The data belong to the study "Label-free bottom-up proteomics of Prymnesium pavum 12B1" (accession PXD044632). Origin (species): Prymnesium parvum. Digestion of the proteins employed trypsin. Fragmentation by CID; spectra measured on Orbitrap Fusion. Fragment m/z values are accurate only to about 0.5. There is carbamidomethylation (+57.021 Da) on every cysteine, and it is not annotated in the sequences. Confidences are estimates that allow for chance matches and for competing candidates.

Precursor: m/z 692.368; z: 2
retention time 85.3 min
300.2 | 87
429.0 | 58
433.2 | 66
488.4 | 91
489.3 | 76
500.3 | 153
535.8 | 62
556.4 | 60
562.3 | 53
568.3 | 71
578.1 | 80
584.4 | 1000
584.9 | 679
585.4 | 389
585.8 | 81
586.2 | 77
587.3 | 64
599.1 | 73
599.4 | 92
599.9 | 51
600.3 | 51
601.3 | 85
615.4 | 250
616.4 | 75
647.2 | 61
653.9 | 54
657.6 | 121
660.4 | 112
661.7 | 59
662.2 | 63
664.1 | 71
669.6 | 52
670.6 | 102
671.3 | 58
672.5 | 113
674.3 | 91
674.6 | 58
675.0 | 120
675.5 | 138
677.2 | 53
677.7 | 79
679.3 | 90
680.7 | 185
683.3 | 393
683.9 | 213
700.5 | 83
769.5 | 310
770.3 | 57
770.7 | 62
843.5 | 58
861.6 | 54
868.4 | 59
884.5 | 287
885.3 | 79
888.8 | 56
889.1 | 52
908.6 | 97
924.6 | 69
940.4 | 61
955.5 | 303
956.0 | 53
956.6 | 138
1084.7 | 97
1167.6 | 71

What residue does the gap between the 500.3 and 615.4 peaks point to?
They sit 115.1 apart, and that matches aspartate (D) (residue mass 115.0).

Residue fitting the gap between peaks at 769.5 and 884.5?
The distance between the peaks is 115.0, which fits the residue mass of aspartate (D), 115.0.

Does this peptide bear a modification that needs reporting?
None to report.

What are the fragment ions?
y4 = 488.4, y5 = 601.3, y6 = 672.5, y7 = 769.5, y8 = 884.5, y9 = 955.5, y10 = 1084.7, y11^2+ = 599.4, b3 = 300.2, b5 = 500.3, b6 = 615.4, y5-17 = 584.4, precursor-18^2+ = 683.3, b6 isotope = 616.4, y8 isotope = 885.3

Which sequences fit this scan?
ADLEADPAIELVK (very strong, 99%)

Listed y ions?
y4, y5, y6, y7, y8, y9, y10 and y11.

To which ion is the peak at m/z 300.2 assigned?
The signal at m/z 300.2 is annotated b3: the first 3 residues (ADL), charge 1+.